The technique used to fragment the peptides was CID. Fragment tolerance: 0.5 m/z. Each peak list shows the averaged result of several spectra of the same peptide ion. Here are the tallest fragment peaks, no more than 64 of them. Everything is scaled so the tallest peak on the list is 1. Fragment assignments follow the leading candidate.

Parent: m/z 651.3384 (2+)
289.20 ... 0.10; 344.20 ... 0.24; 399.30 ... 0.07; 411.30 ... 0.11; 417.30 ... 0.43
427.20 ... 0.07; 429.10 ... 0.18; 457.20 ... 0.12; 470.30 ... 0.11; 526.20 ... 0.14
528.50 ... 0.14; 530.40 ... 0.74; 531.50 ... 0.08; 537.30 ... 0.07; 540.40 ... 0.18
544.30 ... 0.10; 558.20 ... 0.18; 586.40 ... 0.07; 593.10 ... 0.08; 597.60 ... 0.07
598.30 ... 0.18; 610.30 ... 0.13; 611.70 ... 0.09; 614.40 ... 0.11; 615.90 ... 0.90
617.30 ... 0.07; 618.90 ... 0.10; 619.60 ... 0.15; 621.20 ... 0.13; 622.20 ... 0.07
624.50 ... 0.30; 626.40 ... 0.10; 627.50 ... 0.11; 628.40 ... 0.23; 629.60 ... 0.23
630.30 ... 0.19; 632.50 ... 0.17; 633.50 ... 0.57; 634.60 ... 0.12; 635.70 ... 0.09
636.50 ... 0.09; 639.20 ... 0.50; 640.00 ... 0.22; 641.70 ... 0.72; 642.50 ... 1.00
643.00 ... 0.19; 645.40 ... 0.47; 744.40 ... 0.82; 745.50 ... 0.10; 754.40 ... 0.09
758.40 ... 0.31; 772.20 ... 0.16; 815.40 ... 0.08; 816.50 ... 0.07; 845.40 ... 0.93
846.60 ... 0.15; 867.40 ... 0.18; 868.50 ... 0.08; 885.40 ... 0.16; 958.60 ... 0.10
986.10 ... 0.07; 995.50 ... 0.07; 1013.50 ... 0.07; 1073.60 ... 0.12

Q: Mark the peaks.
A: y(2) (289.20); y(3) (417.30); y(4) (530.40); y(5) (645.40); y(6) (744.40); y(7) (845.40); y(8) (958.60); y(9) (1073.60); y(9)²⁺ (537.30); b(3) (344.20); b(4) (457.20); b(5) (558.20); b(7) (772.20); b(8) (885.40); b(9) (1013.50); y(3)-H2O (399.30); y(5)-NH3 (628.40); b(5)-H2O (540.40); b(7)-H2O (754.40); b(8)-H2O (867.40); b(9)-H2O (995.50); p-H2O²⁺ (642.50); y(4) isotope (531.50); y(6) isotope (745.50); y(7) isotope (846.60); b(8)-H2O isotope (868.50)

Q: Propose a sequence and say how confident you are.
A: LDDLTVDIQNR
Probability: 99%

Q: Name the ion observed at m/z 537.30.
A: The peak at m/z 537.30 comes from y(9)²⁺, that is, the last 9 residues (DLTVDIQNR), charge 2+.

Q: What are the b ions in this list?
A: b3, b4, b5, b7, b8 and b9.